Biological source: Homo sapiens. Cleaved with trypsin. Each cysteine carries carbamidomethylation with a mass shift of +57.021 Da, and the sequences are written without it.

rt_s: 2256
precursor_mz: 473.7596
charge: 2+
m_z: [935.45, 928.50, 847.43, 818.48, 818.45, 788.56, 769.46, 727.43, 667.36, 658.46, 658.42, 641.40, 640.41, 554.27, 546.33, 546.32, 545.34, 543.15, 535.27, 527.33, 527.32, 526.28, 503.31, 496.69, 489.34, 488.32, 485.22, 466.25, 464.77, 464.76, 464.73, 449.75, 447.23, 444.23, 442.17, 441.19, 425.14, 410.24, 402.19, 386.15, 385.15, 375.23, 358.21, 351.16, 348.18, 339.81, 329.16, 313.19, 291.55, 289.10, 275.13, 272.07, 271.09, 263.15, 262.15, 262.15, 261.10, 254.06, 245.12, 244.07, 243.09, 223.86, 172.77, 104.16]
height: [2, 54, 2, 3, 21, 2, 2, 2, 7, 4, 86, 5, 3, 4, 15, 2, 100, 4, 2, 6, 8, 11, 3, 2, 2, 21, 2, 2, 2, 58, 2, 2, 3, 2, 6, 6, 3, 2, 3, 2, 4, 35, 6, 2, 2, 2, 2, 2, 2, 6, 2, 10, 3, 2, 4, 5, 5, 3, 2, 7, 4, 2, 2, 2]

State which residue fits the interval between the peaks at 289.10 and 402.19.
Gap: 113.09 | Match: leucine or isoleucine (L/I) | Residue mass: 113.08

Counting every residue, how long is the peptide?
Number of residues: 8.

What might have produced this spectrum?
QCLGLLSR
Conf.: near certain

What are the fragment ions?
ion	m/z
y2-NH3+	245.12
a2+	261.10
y2+	262.15
b2-H2O+	271.09
b2-NH3+	272.07
b2+	289.10
y3-NH3+	358.21
y3+	375.23
b3+	402.19
b4-H2O+	441.19
b4-NH3+	442.17
int CLGL	444.23
prec-H2O++	464.76
y4+	488.32
y5-H2O+	527.33
y5+	545.34
b5-H2O+	554.27
y6-H2O+	640.41
y6-NH3+	641.40
y6+	658.42
b6-H2O+	667.36
y7+	818.45

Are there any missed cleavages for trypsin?
No.

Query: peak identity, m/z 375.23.
You are looking at y3+ at m/z 375.23, which corresponds to the last 3 residues (LSR), charge 1+.

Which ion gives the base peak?
The signal at m/z 545.34 corresponds to y5+, namely the last 5 residues (GLLSR), charge 1+.

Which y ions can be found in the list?
y2, y3, y4, y5, y6 and y7.